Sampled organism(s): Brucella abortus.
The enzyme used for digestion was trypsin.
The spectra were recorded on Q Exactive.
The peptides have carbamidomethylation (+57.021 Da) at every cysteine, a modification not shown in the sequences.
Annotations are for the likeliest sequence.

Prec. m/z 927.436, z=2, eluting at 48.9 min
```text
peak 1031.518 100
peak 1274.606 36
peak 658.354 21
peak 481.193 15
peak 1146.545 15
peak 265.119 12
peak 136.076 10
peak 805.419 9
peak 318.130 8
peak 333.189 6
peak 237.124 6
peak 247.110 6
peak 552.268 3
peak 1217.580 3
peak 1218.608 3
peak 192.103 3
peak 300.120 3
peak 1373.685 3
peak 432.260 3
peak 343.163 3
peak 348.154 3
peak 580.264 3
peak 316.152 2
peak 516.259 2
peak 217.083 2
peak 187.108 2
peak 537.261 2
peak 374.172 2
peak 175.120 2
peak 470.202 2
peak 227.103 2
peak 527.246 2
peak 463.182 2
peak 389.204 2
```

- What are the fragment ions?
  175.120 y1, 333.189 y3, 432.260 y4, 658.354 y6, 805.419 y7, 1031.518 y9, 516.259 y9^2+, 1146.545 y10, 1217.580 y11, 1274.606 y12, 1373.685 y13, 265.119 b2, 481.193 b4, 580.264 b5, 247.110 b2-H2O, 348.154 b3-H2O, 463.182 b4-H2O, 237.124 a2, 552.268 a5, 187.108 int VS, 217.083 int TD, 227.103 int PE, 300.120 int TTD-H2O, 316.152 int TDV, 318.130 int TTD, 343.163 int DVGA, 374.172 int PEF, 136.076 imm. Y

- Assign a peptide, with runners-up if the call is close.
  YTTDVGADPEFPEVSAR
Reliability: confident
Competing matches: none close

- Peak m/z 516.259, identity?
  m/z 516.259 = y9^2+; the last 9 residues (PEFPEVSAR), charge 2+.